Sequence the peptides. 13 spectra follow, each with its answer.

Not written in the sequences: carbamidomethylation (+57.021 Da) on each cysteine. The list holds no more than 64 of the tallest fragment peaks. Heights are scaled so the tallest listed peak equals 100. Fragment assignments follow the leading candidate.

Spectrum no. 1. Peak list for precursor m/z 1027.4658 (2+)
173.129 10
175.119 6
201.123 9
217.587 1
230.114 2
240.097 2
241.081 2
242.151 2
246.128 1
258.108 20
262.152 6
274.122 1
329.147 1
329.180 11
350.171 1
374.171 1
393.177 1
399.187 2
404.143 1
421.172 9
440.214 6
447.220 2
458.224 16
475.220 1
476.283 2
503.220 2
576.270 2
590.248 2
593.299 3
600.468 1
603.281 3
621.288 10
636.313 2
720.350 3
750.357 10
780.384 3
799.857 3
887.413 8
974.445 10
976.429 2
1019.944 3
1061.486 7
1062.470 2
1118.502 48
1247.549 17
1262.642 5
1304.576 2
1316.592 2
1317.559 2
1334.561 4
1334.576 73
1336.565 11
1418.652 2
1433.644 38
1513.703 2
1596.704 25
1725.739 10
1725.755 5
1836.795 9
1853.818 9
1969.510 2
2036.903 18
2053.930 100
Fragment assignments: a2 at 173.129, y1 at 175.119, b2 at 201.123, int(QE-CO) at 230.114, int(QE-H2O) at 240.097, int(LQ) at 242.151, int(QE) at 258.108, y2 at 262.152, b3 at 329.180, int(YVS) at 350.171, int(QEY) at 421.172, b4-H2O at 440.214, b4 at 458.224, y4 at 476.283, b5-H2O at 603.281, b5 at 621.288, y5 at 636.313, b6 at 720.350, y6 at 750.357, y7 at 887.413, y8 at 974.445, b9-NH3 at 976.429, y9 at 1061.486, b10-H2O at 1062.470, y10 at 1118.502, y11 at 1247.549, b12 at 1304.576, y12-NH3 at 1317.559, y12 at 1334.576, y13 at 1433.644, y14 at 1596.704, y15 at 1725.755, y16-NH3 at 1836.795, y16 at 1853.818, parent at 2053.930
Best hit: SLQEYVSEGSSHNCTLSR - 0.99
Formula: C83H132N26O33S | Theoretical neutral mass: 2052.9171 Da | Bonds covered: 15 of 17 | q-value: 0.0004 | Protein match: Tetratricopeptide repeat protein 38 (NEMVEDRAFT_v1g157950, A7RFK6) | Taxon: Nematostella vectensis | Precursor neutral mass: 2052.917 Da | Residues whose order the peaks leave open: S1-L2, T15-L16

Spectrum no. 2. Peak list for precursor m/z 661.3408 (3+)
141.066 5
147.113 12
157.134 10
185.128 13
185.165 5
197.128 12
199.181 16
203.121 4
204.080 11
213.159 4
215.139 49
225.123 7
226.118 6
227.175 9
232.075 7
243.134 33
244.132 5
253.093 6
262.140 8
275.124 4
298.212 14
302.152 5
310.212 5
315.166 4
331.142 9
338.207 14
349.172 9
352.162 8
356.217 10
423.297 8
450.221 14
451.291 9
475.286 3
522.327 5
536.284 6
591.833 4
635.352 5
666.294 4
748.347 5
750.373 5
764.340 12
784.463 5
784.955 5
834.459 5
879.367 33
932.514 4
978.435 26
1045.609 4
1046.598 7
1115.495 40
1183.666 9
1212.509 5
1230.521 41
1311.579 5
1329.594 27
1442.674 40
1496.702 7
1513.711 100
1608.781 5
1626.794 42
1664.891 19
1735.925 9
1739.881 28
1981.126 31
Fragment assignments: y1 at 147.113, int(IA-CO) at 157.134, int(IA) at 185.128, int(LV-CO) at 185.165, int(LL-CO) at 199.181, int(LV) at 213.159, a2 at 215.139, b2-H2O at 225.123, int(LL) at 227.175, b2 at 243.134, y2-H2O at 244.132, int(DH) at 253.093, y2 at 262.140, int(LIA) at 298.212, b3-H2O at 338.207, y3 at 349.172, int(VDH) at 352.162, b3 at 356.217, y4 at 450.221, b4-H2O at 451.291, b5-H2O at 522.327, y14-H2O^2 at 748.347, y7 at 764.340, y8 at 879.367, y9 at 978.435, y10 at 1115.495, y11-H2O at 1212.509, y11 at 1230.521, y12-H2O at 1311.579, y12 at 1329.594, y13 at 1442.674, y14 at 1513.711, y15-H2O at 1608.781, y15 at 1626.794, y16 at 1739.881
Best hit: ELLIALVDHVDANETSDK - 0.99
Formula: C85H140N22O32 | Theoretical neutral mass: 1981.0004 Da | Bonds covered: 14 of 17 | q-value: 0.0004 | Protein match: Bifunctional lysine-specific demethylase and histidyl-hydroxylase (NEMVEDRAFT_v1g216486, A7SRW4) | Taxon: Nematostella vectensis | Precursor neutral mass: 1981.001 Da | Residues whose order the peaks leave open: E1-L2, A12-E14

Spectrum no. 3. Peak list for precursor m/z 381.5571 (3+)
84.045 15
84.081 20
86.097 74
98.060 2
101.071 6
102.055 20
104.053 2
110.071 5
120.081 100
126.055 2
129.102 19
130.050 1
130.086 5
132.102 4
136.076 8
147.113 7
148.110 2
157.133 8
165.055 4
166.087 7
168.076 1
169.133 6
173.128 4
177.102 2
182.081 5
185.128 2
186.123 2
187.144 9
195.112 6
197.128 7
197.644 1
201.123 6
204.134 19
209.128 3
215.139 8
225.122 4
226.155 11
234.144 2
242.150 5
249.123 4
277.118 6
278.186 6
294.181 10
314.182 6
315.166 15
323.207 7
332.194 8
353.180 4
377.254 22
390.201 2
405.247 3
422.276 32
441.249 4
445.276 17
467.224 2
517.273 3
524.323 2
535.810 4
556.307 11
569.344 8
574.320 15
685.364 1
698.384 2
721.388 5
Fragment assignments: E-H2O immonium at 84.045, K-NH3 immonium at 84.081, L/I immonium at 86.097, Q immonium at 101.071, E immonium at 102.055, F immonium at 120.081, y1-H2O at 129.102, y1-NH3 at 130.086, y1 at 147.113, int(PV-CO) at 169.133, y2-H2O at 186.123, int(PP) at 195.112, int(PV) at 197.128, y2 at 204.134, b2-NH3 at 209.128, b2 at 226.155, int(LQ) at 242.150, int(FE-CO) at 249.123, int(FE) at 277.118, int(PPV) at 294.181, y3-H2O at 314.182, y3-NH3 at 315.166, b3 at 323.207, y3 at 332.194, int(FEL) at 390.201, b4-NH3 at 405.247, b4 at 422.276, int(PPVF) at 441.249, y4 at 445.276, y5-H2O at 556.307, b5 at 569.344, y5 at 574.320, b6 at 698.384, y6 at 721.388
Best hit: KPPVFELQGK - 0.99
Formula: C54H87N13O14 | Theoretical neutral mass: 1141.6495 Da | Bonds covered: 8 of 9 | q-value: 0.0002 | Protein match: Adenylyl cyclase-associated protein (NEMVEDRAFT_v1g161560, A7RQH5) | Taxon: Nematostella vectensis | Precursor neutral mass: 1141.649 Da | Residues whose order the peaks leave open: K1-P2

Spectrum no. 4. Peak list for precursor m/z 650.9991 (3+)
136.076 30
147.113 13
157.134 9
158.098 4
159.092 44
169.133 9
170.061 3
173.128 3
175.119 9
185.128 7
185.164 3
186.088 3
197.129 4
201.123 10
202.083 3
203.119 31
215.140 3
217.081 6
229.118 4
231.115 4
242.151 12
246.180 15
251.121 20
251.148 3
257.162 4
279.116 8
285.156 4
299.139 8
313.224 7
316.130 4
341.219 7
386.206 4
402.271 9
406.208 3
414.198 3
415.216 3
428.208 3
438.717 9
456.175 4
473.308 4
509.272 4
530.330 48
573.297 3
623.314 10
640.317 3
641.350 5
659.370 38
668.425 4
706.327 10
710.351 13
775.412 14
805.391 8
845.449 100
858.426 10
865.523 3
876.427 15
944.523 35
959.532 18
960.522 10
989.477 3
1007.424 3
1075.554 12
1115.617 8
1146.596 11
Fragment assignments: y1 at 147.113, W immonium at 159.092, int(PV-CO) at 169.133, y3^2 at 173.128, int(GAG) at 186.088, int(PV) at 197.129, int(MV) at 231.115, y2 at 246.180, a2 at 251.121, b2 at 279.116, int(GAGV) at 285.156, int(WE) at 316.130, y4 at 402.271, y5 at 473.308, y6 at 530.330, y7 at 659.370, b7 at 706.327, b8 at 805.391, y8 at 845.449, b9 at 876.427, y9 at 944.523, y10 at 1075.554, y11 at 1146.596
Best hit: FMSSGPVVAMVWEGAGVVK - 0.99
Formula: C89H139N21O24S2 | Theoretical neutral mass: 1949.9743 Da | Bonds covered: 13 of 18 | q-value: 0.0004 | Protein match: nucleoside-diphosphate kinase (NEMVEDRAFT_v1g115087, A7SE67) | Taxon: Nematostella vectensis | Precursor neutral mass: 1949.975 Da | Residues whose order the peaks leave open: F1-M2, S3-V7

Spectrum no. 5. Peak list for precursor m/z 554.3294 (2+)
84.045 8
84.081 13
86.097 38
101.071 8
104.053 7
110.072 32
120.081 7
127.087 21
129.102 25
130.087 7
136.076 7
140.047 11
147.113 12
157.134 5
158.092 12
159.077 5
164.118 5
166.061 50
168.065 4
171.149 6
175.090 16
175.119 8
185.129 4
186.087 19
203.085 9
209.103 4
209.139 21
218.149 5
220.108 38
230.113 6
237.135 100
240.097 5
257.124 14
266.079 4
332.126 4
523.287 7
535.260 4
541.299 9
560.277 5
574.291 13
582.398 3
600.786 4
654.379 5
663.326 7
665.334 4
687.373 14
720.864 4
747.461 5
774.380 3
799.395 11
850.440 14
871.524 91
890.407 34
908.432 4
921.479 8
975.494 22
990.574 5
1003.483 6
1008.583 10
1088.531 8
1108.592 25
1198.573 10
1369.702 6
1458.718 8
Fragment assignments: K-NH3 immonium at 84.081, L/I immonium at 86.097, H immonium at 110.072, y1-H2O at 129.102, y1-NH3 at 130.087, y1 at 147.113, a2 at 209.139, y2 at 218.149, b2 at 237.135, int(PSLATA) at 541.299, y9 at 871.524, y10-H2O at 990.574, y10 at 1008.583
Best hit: VHPSLATAIAK - 0.90
Formula: C50H86N14O14 | Theoretical neutral mass: 1106.6448 Da | Bonds covered: 4 of 10 | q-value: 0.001 | Protein match: Gamma-glutamyltransferase (NEMVEDRAFT_v1g100407, A7S179) | Taxon: Nematostella vectensis | Precursor neutral mass: 1106.644 Da | Residues whose order the peaks leave open: P3-I9

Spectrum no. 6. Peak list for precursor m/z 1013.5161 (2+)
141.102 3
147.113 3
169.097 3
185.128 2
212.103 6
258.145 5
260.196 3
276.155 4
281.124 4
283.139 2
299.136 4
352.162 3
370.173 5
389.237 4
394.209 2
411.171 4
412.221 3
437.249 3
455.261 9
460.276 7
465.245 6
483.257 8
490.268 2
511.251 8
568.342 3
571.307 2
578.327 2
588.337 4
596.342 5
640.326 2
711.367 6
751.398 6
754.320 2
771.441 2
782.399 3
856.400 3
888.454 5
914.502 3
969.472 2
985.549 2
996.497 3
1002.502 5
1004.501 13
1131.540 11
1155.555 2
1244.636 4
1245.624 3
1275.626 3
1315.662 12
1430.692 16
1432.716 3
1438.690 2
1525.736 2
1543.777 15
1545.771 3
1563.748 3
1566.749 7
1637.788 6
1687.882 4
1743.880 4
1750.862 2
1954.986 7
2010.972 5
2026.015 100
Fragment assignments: a2 at 141.102, y1 at 147.113, b2 at 169.097, int(AL) at 185.128, int(PN) at 212.103, y2-H2O at 258.145, y2 at 276.155, int(PNS-H2O) at 281.124, b3 at 283.139, int(PNS) at 299.136, b4-H2O at 352.162, b4 at 370.173, y3 at 389.237, int(PNSL) at 412.221, a5 at 455.261, y4 at 460.276, b5-H2O at 465.245, b5 at 483.257, a6 at 568.342, y5-NH3 at 571.307, b6-H2O at 578.327, y5 at 588.337, b6 at 596.342, int(PNSLLD) at 640.326, b7 at 711.367, y6 at 751.398, b8 at 782.399, y7 at 888.454, y17-NH3^2 at 969.472, y8 at 1002.502, parent-H2O^2 at 1004.501, y9 at 1131.540, y10 at 1244.636, b12 at 1275.626, y11 at 1315.662, y12 at 1430.692, b13 at 1438.690, y13 at 1543.777, b14 at 1566.749, b15 at 1637.788, y15 at 1743.880, b16 at 1750.862, y17 at 1954.986, parent at 2026.015
Best hit: APNSLLDALENHYQALEK - 0.99
Formula: C89H140N24O30 | Theoretical neutral mass: 2025.0167 Da | Bonds covered: 17 of 17 | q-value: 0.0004 | Protein match: ENTH domain-containing protein (NEMVEDRAFT_v1g129323, A7SS13) | Taxon: Nematostella vectensis | Precursor neutral mass: 2025.018 Da | Residues whose order the peaks leave open: none

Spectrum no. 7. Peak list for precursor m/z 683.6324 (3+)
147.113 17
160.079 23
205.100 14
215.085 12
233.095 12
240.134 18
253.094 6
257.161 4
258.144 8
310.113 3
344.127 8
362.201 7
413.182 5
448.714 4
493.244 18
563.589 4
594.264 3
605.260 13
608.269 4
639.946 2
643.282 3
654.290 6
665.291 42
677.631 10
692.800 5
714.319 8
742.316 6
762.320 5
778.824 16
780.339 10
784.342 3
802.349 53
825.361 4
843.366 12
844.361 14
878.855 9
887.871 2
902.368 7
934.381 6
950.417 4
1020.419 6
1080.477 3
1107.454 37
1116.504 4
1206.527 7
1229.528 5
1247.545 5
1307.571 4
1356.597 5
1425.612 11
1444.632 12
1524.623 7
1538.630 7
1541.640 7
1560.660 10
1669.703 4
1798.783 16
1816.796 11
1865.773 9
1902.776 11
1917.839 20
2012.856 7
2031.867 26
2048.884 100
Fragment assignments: y1 at 147.113, a2 at 205.100, b2-H2O at 215.085, b2 at 233.095, int(DH) at 253.094, y2-H2O at 257.161, y2-NH3 at 258.144, int(HGD) at 310.113, b3-H2O at 344.127, y3 at 362.201, b7-H2O^2 at 413.182, y4 at 493.244, b5 at 605.260, y5 at 608.269, y12^2 at 654.290, y6 at 665.291, parent-H2O^3 at 677.631, b12^2 at 692.800, a6 at 714.319, b6 at 742.316, b14^2 at 778.824, y14^2 at 780.339, y7-H2O at 784.342, y7 at 802.349, b7-H2O at 825.361, b7 at 843.366, b16-H2O^2 at 878.855, b16^2 at 887.871, y17-H2O^2 at 950.417, y9 at 1020.419, y10 at 1107.454, b10 at 1116.504, y11 at 1206.527, b11-H2O at 1229.528, b11 at 1247.545, y12 at 1307.571, y13 at 1444.632, b14-H2O at 1538.630, y14-H2O at 1541.640, y16-H2O at 1798.783, y16 at 1816.796, b17 at 1902.776, y17 at 1917.839, parent at 2048.884
Best hit: MTEKDHTVSSMHGDMSQK - 0.99
Formula: C81H133N25O31S3 | Theoretical neutral mass: 2047.8761 Da | Bonds covered: 16 of 17 | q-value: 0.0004 | Protein match: RNA helicase (NEMVEDRAFT_v1g236625, A7RTJ5) | Taxon: Nematostella vectensis | Precursor neutral mass: 2047.875 Da | Residues whose order the peaks leave open: E3-K4

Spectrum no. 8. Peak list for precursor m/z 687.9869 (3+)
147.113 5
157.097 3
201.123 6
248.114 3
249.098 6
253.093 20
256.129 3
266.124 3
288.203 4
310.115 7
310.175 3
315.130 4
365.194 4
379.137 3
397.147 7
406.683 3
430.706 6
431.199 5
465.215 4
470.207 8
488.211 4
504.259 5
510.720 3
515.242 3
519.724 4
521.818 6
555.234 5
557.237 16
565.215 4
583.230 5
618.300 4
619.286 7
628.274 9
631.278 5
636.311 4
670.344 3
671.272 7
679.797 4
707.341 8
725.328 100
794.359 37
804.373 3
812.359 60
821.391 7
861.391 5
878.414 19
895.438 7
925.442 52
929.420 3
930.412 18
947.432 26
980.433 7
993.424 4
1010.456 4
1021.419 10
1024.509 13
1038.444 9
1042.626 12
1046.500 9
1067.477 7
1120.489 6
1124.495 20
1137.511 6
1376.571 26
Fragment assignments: y1 at 147.113, int(VG) at 157.097, int(LS) at 201.123, b2-H2O at 248.114, b2-NH3 at 249.098, int(SPA) at 256.129, b2 at 266.124, y2 at 310.175, b3 at 365.194, y7^2 at 406.683, b9-H2O^2 at 430.706, b9-NH3^2 at 431.199, y3 at 470.207, b5-NH3 at 504.259, b10-H2O^2 at 510.720, b10^2 at 519.724, y4 at 557.237, b6-H2O at 618.300, b6-NH3 at 619.286, y5 at 628.274, b6 at 636.311, b7 at 707.341, y6 at 725.328, y7 at 812.359, b8 at 821.391, b9-NH3 at 861.391, b9 at 878.414, y8 at 925.442, b10-NH3 at 1021.419, y9 at 1024.509, b10 at 1038.444, b11-NH3 at 1120.489, b11 at 1137.511
Best hit: QHVGVDANGCVLSPASCYK - 0.99
Formula: C86H136N26O29S2 | Theoretical neutral mass: 2060.9408 Da | Bonds covered: 15 of 18 | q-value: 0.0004 | Protein match: Tudor domain-containing protein (NEMVEDRAFT_v1g248415, A7T0X8) | Taxon: Nematostella vectensis | Precursor neutral mass: 2060.939 Da | Residues whose order the peaks leave open: Q1-H2, G4-D6

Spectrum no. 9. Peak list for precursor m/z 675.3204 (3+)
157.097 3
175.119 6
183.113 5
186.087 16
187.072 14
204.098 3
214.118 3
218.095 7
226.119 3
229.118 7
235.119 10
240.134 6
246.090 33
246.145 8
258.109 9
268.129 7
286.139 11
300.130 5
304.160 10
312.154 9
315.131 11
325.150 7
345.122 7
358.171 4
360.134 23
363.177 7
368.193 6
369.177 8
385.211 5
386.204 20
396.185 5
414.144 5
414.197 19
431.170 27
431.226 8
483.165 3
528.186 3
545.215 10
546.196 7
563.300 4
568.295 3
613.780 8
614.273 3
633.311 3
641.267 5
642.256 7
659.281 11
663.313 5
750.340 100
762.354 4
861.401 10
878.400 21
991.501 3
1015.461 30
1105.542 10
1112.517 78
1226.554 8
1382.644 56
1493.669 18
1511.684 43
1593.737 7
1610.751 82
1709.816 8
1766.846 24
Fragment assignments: int(GV) at 157.097, y1 at 175.119, int(EG) at 187.072, int(VN) at 214.118, int(QP) at 226.119, int(VE) at 229.118, int(PH) at 235.119, b3 at 258.109, int(EGV-H2O) at 268.129, int(EGV) at 286.139, y2 at 304.160, b4 at 315.131, int(PHQ) at 363.177, int(GVNP) at 368.193, int(EGVV) at 385.211, a5 at 386.204, b5-H2O at 396.185, b5 at 414.197, y10^2 at 613.780, y11^2 at 663.313, y6 at 750.340, y7 at 878.400, y8 at 1015.461, y9 at 1112.517, y10 at 1226.554, y12 at 1382.644, y13-H2O at 1493.669, y13 at 1511.684, y14-NH3 at 1593.737, y14 at 1610.751, y15 at 1709.816, y16 at 1766.846
Best hit: GAEGVVEGVNPHQPGYEER - 0.98
Formula: C86H130N26O31 | Theoretical neutral mass: 2022.9395 Da | Bonds covered: 13 of 18 | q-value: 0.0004 | Protein match: LIM and SH3 domain protein 2 (lasp2, I2G9D1) | Taxon: Nematostella vectensis | Precursor neutral mass: 2022.939 Da | Residues whose order the peaks leave open: G1-E3, P14-E17

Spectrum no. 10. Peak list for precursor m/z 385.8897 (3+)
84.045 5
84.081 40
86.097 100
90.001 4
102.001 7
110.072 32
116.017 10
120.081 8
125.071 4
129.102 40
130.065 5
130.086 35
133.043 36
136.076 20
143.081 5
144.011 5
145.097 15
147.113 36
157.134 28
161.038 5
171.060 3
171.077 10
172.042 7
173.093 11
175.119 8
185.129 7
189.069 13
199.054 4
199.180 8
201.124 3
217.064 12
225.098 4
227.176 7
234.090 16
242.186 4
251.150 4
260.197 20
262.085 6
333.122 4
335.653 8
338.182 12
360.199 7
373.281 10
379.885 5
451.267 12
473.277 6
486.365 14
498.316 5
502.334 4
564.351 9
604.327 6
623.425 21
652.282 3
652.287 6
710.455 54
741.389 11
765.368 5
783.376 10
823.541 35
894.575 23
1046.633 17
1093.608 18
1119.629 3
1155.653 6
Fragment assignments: K-NH3 immonium at 84.081, L/I immonium at 86.097, H immonium at 110.072, y1-H2O at 129.102, y1-NH3 at 130.086, a1 at 133.043, int(TA-CO) at 145.097, y1 at 147.113, int(AL-CO) at 157.134, int(TA) at 173.093, int(AL) at 185.129, int(LL-CO) at 199.180, int(LS) at 201.124, int(SH) at 225.098, int(LL) at 227.176, a2 at 234.090, y2-H2O at 242.186, int(HL) at 251.150, y2 at 260.197, b2 at 262.085, b3 at 333.122, b6^2 at 335.653, int(LSH) at 338.182, y3 at 373.281, parent-H2O^3 at 379.885, int(LSHL) at 451.267, y4 at 486.365, y9^2 at 498.316, y5 at 623.425, b6-H2O at 652.287, y6 at 710.455, b7-H2O at 765.368, b7 at 783.376, y7 at 823.541, y8 at 894.575, parent at 1155.653
Best hit: CTALSHLLLK - 0.99
Formula: C51H90N14O14S | Theoretical neutral mass: 1154.6482 Da | Bonds covered: 9 of 9 | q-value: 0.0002 | Precursor neutral mass: 1154.647 Da | Residues whose order the peaks leave open: none

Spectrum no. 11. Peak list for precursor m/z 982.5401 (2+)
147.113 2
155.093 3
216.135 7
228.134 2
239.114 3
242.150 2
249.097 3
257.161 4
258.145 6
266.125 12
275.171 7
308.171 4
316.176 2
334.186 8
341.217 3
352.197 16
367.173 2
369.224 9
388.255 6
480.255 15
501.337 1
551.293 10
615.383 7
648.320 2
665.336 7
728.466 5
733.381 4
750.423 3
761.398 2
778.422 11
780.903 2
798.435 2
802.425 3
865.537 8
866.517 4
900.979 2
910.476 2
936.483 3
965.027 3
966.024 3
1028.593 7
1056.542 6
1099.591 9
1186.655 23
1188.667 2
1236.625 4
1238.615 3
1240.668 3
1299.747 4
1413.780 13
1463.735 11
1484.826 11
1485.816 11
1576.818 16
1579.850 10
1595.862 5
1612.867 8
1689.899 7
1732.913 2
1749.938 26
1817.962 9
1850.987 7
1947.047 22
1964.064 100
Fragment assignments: y1 at 147.113, int(NI) at 228.134, int(TH) at 239.114, int(LQ) at 242.150, y2-H2O at 257.161, y2-NH3 at 258.145, int(HQ) at 266.125, y2 at 275.171, b3-H2O at 334.186, int(LNL) at 341.217, b3 at 352.197, int(THQ) at 367.173, y3 at 388.255, b4 at 480.255, y4 at 501.337, b5 at 551.293, y5 at 615.383, b6 at 665.336, y6 at 728.466, a7 at 750.423, b7-NH3 at 761.398, b7 at 778.422, y14-NH3^2 at 798.435, b16-NH3^2 at 900.979, b9 at 936.483, y8 at 1028.593, y10 at 1186.655, y11 at 1299.747, y12 at 1413.780, b13 at 1463.735, y13 at 1484.826, y13 isotope at 1485.816, b14 at 1576.818, y14-NH3 at 1595.862, y14 at 1612.867, b15 at 1689.899, y15-NH3 at 1732.913, y15 at 1749.938, b16 at 1817.962, y16 at 1850.987, parent at 1964.064
Best hit: LTHQANISAYHLNLLQK - 0.99
Formula: C88H142N26O25 | Theoretical neutral mass: 1963.0639 Da | Bonds covered: 14 of 16 | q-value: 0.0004 | Protein match: Transient receptor potential cation channel subfamily M member 2 (NEMVEDRAFT_v1g205845, A7S2N1) | Taxon: Nematostella vectensis | Precursor neutral mass: 1963.066 Da | Residues whose order the peaks leave open: S8-A9, Y10-H11

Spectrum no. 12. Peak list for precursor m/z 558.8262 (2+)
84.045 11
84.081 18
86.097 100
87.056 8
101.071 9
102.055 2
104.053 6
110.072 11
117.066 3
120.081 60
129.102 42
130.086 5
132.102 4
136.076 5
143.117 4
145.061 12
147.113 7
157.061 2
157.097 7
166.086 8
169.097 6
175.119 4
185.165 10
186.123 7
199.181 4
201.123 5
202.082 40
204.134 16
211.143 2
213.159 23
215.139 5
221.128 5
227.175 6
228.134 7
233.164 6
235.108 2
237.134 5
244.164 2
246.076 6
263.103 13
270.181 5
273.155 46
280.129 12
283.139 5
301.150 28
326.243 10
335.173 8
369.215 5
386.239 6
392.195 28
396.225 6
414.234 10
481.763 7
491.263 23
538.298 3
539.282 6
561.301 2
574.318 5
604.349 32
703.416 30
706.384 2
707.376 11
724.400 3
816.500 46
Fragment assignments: K-NH3 immonium at 84.081, L/I immonium at 86.097, M immonium at 104.053, a2 at 117.066, y1-H2O at 129.102, y1-NH3 at 130.086, b2 at 145.061, y1 at 147.113, int(GV) at 157.097, int(VL-CO) at 185.165, y2-H2O at 186.123, b3 at 202.082, y2 at 204.134, int(VL) at 213.159, int(GVL) at 270.181, a4 at 273.155, b4-H2O at 283.139, b4 at 301.150, int(LVI) at 326.243, y3 at 335.173, a5 at 386.239, y4 at 392.195, b5-H2O at 396.225, b5 at 414.234, y5 at 491.263, y6 at 604.349, y7 at 703.416, y8 at 816.500
Best hit: SGGVLVIVGMGK - 0.99
Formula: C49H89N13O14S | Theoretical neutral mass: 1115.6373 Da | Bonds covered: 10 of 11 | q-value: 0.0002 | Protein match: Sorbitol dehydrogenase (NEMVEDRAFT_v1g193535, A7SU04) | Taxon: Nematostella vectensis | Precursor neutral mass: 1115.638 Da | Residues whose order the peaks leave open: S1-G2

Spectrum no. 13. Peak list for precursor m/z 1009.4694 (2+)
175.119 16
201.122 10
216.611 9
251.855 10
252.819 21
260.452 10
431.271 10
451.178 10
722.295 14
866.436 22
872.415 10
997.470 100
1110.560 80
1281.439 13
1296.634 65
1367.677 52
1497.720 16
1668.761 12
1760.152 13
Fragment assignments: y1 at 175.119, b4 at 451.178, b7 at 722.295, y7 at 866.436, y8 at 997.470, y9 at 1110.560, y10 at 1296.634, y11 at 1367.677
Best hit: DAYTAEAWIMAQESYLR - 0.90
Formula: C90H132N22O29S | Theoretical neutral mass: 2016.9251 Da | Bonds covered: 7 of 16 | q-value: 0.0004 | Protein match: Spectrin beta chain (NEMVEDRAFT_v1g165235, A7S1C0) | Taxon: Nematostella vectensis | Precursor neutral mass: 2016.924 Da | Residues whose order the peaks leave open: D1-T4, A5-E6, A11-L16

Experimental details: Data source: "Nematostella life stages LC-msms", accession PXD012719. Source organism: Nematostella vectensis. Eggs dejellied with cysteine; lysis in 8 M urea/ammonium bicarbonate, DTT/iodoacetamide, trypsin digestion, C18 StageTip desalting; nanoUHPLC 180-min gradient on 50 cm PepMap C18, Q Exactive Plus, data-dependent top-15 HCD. enzyme=trypsin. Note that fragments of known charge are reported as if singly charged.